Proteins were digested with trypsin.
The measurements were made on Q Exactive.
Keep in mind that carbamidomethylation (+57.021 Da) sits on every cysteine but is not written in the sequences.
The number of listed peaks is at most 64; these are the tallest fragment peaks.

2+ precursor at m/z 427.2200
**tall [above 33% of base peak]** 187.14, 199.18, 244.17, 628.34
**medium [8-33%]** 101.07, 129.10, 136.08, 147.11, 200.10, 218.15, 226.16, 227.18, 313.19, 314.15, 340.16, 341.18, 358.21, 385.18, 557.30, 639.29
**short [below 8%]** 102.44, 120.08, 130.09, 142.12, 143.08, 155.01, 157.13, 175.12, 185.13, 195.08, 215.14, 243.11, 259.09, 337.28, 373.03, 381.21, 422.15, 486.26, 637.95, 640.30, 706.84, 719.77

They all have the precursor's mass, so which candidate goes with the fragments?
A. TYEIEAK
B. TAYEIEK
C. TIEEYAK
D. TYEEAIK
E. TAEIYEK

C.

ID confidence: high
Peak annotations: {"129.10": "y1-H2O+", "130.09": "y1-NH3+", "136.08": "immonium Y", "147.11": "y1+", "187.14": "a2+", "215.14": "b2+", "218.15": "y2+", "381.21": "y3+", "639.29": "y5+"}